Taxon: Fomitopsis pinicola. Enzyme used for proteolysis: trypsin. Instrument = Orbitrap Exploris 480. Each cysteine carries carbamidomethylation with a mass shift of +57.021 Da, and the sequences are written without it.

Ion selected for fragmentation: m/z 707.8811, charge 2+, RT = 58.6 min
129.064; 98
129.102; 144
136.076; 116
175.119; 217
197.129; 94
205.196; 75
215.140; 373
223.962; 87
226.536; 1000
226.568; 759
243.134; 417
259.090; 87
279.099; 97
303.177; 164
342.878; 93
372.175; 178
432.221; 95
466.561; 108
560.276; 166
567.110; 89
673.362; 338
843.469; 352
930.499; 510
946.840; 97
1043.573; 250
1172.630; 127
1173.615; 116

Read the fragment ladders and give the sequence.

The precursor m/z of 707.8811 at charge 2+ translates to a neutral mass of 1413.748 Da.

y-ion ladder, read starting at the C-terminus, from H2O plus a proton (19.018):
y1 175.119: +156.101 = R
y2 303.177: +128.058 = Q
y3 432.221: +129.044 = E
y4 560.276: +128.055 = Q
y5 673.362: +113.086 = L/I
y7 843.469: +170.107 = tentatively A + V, or G + L/I, order unknown
y8 930.499: +87.030 = S
y9 1043.573: +113.074 = L/I
y10 1172.630: +129.057 = E
The gap from the last y ion to the whole peptide (MH+) is 242.12, which corresponds to tentatively E + L/I, or K + N, order unknown

From a start of one proton (1.007), the b ions read from the N-terminal end:
b2 243.134: +242.127 = tentatively E + L/I, or K + N, order unknown
b3 372.175: +129.041 = E

The steps fix {242.127}ELS{170.107}LQEQR, where a mass stands for residues that they leave open. Leu and Ile weigh the same, so both are written L.

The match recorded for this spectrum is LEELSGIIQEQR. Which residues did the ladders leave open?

242.127: LE, 242.127 by calculation
170.107: GI, 170.106 by calculation
Calculated mass 1413.746 Da; observed 1413.748 Da.

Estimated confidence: 99%
Fragment ions: 175.119 is y1+; 303.177 is y2+; 432.221 is y3+; 560.276 is y4+; 673.362 is y5+; 843.469 is y7+; 930.499 is y8+; 1043.573 is y9+; 1172.630 is y10+; 243.134 is b2+; 372.175 is b3+; 215.140 is a2+; 259.090 is int(EE)